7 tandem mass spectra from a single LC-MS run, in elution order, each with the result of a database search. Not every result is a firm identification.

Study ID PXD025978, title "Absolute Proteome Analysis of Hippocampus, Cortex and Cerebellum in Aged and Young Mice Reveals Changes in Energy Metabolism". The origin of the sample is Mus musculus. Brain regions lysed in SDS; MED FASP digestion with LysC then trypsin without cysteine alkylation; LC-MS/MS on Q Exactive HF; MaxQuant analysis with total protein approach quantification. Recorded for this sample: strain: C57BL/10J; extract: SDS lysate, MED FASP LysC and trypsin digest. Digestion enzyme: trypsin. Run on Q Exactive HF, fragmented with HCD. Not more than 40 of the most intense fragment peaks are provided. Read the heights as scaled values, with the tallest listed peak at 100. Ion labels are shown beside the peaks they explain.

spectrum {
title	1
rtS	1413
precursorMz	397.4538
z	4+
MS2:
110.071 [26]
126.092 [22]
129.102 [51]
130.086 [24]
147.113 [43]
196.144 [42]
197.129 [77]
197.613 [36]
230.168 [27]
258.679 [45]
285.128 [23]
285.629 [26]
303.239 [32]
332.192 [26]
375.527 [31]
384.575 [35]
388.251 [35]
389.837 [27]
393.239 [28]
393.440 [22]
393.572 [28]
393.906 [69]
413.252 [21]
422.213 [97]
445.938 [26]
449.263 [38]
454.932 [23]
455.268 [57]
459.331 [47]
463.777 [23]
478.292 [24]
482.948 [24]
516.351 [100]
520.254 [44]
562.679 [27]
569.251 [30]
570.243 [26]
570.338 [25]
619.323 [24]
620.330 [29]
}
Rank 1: none found

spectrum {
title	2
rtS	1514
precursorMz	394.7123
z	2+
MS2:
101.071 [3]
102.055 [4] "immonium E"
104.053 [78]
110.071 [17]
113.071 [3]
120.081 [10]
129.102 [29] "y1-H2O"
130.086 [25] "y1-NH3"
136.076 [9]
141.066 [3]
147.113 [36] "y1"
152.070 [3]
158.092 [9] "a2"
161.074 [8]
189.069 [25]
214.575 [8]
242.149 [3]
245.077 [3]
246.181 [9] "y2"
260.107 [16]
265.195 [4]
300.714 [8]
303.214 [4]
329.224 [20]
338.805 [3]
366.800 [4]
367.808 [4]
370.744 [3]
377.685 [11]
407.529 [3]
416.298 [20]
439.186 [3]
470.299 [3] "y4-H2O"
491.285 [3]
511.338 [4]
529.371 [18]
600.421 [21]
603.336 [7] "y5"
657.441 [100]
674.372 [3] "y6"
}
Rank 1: NADELVK - moderate

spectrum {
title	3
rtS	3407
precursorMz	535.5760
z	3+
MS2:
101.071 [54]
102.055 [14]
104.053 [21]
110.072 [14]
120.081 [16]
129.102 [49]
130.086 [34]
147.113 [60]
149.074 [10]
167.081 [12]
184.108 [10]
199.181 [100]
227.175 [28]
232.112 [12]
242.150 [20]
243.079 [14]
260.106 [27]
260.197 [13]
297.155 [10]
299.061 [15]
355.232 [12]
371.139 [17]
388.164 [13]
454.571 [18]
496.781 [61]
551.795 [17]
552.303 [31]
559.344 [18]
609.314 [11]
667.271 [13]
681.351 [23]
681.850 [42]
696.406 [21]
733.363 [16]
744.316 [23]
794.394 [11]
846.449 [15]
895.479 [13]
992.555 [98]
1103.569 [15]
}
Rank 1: no peptide assigned

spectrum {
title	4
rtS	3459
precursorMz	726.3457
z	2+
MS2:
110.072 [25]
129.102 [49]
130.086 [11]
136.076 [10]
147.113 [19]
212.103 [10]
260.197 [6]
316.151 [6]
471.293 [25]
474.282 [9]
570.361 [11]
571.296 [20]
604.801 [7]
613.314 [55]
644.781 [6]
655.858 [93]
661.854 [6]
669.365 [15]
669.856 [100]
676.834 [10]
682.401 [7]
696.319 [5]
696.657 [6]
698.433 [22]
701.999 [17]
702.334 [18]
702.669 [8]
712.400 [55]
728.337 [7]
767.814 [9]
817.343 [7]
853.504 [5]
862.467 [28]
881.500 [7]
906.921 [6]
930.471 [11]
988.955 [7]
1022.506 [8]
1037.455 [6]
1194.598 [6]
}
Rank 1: no peptide assigned

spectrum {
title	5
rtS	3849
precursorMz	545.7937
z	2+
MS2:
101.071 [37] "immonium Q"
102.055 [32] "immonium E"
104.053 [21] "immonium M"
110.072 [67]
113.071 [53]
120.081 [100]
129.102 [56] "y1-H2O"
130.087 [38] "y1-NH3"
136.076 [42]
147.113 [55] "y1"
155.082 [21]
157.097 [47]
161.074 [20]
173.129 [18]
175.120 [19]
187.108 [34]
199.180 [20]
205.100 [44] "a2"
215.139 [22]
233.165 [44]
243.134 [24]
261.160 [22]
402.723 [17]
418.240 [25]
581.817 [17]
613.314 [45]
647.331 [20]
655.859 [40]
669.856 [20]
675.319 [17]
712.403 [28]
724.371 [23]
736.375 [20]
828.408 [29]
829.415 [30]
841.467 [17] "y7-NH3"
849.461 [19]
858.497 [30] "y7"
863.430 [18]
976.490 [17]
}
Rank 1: TMQELELVK - moderate

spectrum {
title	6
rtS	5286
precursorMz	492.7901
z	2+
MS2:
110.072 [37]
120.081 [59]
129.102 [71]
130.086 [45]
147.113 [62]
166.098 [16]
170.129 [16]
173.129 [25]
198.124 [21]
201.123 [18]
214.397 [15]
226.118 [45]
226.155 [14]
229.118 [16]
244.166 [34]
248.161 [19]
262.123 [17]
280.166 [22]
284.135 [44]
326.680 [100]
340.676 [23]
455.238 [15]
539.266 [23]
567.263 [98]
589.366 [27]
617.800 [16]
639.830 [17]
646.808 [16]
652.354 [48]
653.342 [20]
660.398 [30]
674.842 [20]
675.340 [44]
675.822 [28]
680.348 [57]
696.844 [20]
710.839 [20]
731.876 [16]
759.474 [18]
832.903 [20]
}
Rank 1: no peptide assigned

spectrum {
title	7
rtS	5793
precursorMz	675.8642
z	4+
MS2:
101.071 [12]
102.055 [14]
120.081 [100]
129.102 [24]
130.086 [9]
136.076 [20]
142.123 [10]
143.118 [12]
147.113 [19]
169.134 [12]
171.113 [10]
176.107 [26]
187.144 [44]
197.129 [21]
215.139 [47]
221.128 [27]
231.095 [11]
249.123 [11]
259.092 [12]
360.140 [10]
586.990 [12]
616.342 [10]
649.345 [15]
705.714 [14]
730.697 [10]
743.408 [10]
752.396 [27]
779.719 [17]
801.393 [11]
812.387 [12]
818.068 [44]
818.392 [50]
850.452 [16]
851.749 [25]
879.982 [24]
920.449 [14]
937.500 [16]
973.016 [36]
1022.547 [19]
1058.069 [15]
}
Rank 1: no confident match